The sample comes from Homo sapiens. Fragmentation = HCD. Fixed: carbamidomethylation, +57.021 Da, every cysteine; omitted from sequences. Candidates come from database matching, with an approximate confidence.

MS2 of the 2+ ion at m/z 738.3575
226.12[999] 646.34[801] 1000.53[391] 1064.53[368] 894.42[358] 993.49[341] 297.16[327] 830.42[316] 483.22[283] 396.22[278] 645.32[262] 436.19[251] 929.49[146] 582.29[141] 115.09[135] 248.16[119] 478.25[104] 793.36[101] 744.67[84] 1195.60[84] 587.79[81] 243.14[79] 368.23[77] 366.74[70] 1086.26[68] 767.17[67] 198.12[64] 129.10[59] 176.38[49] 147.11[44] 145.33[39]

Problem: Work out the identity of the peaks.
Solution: 147.11 y(1) +K | 248.16 y(2) +T | 478.25 y(4) +TE | 646.34 y(6) +PA | 793.36 y(7) +M[Oxidation] | 894.42 y(8) +T | 993.49 y(9) +V | 1064.53 y(10) +A | 645.32 y(12)(2+) +PQ | 483.22 b(5) | 582.29 b(6) +V | 129.10 y(1)-H2O | 830.42 y(8)-CH4SO | 929.49 y(9)-CH4SO | 1000.53 y(10)-CH4SO | 587.79 y(11)-H2O(2+) | 198.12 int PQ-CO | 226.12 int PQ | 297.16 int PQA | 396.22 int PQAV

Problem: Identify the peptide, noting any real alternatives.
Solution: ADPQAVTM[Oxidation]PATETK - 0.99

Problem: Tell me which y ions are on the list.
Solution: y1, y2, y4, y6, y7, y8, y9, y10 and y12.

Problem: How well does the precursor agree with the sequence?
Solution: The calculated value is m/z 738.3560, and the resulting error is +2.1 ppm.